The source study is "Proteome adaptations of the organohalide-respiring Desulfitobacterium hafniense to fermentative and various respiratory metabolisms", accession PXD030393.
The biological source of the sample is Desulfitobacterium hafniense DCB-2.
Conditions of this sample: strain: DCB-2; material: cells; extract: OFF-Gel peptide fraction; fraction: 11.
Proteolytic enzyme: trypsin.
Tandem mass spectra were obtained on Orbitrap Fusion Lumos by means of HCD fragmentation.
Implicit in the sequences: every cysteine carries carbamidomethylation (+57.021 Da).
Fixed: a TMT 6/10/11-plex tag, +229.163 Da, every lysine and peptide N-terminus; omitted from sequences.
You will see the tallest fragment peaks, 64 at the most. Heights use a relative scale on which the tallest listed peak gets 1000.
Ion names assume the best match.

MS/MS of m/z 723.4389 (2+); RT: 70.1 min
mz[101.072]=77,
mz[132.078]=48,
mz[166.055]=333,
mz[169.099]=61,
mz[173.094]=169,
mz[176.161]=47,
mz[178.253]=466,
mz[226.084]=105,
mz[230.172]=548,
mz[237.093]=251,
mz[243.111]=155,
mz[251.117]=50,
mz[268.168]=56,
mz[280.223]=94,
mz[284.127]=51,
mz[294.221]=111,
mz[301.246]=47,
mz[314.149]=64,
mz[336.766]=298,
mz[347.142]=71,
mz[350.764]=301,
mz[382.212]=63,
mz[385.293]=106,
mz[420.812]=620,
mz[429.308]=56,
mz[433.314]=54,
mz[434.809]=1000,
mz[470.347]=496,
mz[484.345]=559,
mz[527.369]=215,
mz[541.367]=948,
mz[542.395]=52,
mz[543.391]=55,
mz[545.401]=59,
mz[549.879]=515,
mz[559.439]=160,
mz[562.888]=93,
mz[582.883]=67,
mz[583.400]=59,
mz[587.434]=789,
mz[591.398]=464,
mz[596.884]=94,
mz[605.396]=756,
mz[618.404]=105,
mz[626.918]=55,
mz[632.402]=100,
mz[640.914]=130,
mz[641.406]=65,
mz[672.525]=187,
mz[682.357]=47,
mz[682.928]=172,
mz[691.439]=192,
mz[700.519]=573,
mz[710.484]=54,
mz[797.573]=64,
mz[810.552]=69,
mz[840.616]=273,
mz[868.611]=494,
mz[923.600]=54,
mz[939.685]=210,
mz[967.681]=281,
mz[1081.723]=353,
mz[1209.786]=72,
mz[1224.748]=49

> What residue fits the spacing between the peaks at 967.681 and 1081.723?
The gap amounts to 114.042; the matching residue is asparagine (N) at residue mass 114.043.

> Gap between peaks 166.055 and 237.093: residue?
The difference is 71.038, which corresponds to alanine (A), residue mass 71.037.

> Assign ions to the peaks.
166.055 = y1; 237.093 = y2; 587.434 = b1; 700.519 = b2; 797.573 = b3; 868.611 = b4; 434.809 = b4(2+); 967.681 = b5; 484.345 = b5(2+); 1081.723 = b6; 541.367 = b6(2+); 1209.786 = b7; 605.396 = b7(2+); 640.914 = b8(2+); 173.094 = y2-CH4SO; 347.142 = y3-H2O; 682.357 = y7-CH4SO; 596.884 = b7-NH3(2+); 632.402 = b8-NH3(2+); 559.439 = a1; 672.525 = a2; 840.616 = a4; 939.685 = a5; 691.439 = precursor-CH4SO(2+); 169.099 = int PA; 243.111 = int NQ; 268.168 = int PAV; 314.149 = int NQA; 382.212 = int PAVN; 101.072 = Q immonium; 230.172 = intact tag

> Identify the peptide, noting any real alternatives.
- KLPAVNQAM(ox): 0.99